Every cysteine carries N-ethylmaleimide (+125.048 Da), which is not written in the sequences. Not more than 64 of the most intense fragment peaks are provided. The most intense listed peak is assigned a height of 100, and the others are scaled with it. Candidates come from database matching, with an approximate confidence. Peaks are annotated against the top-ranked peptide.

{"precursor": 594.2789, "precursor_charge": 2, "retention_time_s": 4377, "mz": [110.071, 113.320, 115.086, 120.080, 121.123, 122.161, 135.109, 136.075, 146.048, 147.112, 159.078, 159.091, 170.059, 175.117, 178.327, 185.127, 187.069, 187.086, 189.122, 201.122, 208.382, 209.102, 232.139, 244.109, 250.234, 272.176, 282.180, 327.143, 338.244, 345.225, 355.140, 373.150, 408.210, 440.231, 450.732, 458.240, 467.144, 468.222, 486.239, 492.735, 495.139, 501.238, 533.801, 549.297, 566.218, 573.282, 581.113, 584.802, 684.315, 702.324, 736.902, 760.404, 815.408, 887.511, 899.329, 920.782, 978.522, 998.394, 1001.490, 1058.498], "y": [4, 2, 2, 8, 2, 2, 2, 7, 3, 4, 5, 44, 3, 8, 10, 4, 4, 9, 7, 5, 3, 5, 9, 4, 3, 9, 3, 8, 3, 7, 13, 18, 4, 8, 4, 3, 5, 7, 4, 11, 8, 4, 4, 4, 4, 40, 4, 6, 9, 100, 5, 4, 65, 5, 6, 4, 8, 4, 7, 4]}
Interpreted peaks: 175.117 = y1, 232.139 = y2, 345.225 = y3, 573.282 = y4, 702.324 = y5, 815.408 = y6, 408.210 = y6++, 1001.490 = y7, 501.238 = y7++, 1058.498 = y8, 187.069 = b2, 373.150 = b3, 486.239 = b4, 684.315 = y5-H2O, 492.735 = y7-NH3++, 355.140 = b3-H2O, 468.222 = b4-H2O, 159.078 = a2, 458.240 = a4, 244.109 = int. GW, 159.091 = immonium W
Sequence: EGWIECLGR [99%]
Mods: only the fixed ones
Molecular formula: C52H78N14O16S
Precursor error: -0.7 ppm
Matched intensity: 66%
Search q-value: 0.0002
Observed mass: 1186.543 Da

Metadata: Organisms in this study: Yarrowia lipolytica and Rhodotorula toruloides. The digest was prepared with trypsin. Fragmentation type: HCD.